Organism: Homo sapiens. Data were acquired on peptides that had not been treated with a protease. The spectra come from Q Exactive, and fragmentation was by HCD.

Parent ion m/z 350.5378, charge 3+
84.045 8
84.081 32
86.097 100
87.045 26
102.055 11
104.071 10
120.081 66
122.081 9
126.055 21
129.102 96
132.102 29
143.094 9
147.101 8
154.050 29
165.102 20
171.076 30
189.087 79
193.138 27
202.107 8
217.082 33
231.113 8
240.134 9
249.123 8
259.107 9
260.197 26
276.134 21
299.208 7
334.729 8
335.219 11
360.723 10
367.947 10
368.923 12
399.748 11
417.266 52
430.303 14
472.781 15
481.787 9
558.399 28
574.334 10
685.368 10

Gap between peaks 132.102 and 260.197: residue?
Difference 128.095, in line with lysine (K) (residue mass 128.095).

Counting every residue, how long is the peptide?
Residues: 9.

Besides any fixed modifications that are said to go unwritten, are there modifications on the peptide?
No.

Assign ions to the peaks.
mz,ion
132.102,y1
260.197,y2
430.303,y4
558.399,y5
417.266,y7++
481.787,y8++
217.082,b2
335.219,y6-NH3++
472.781,y8-H2O++
189.087,a2
276.134,int FQ
299.208,int KAV
84.045,imm. E-H2O
84.081,imm. K-NH3
86.097,imm. L/I
102.055,imm. E
120.081,imm. F

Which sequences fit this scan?
SEFQKAVKL
Reliability: 0.99

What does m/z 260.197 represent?
The peak at m/z 260.197 is assigned to y2, which represents the last 2 residues (KL), charge 1+.

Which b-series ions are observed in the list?
b2.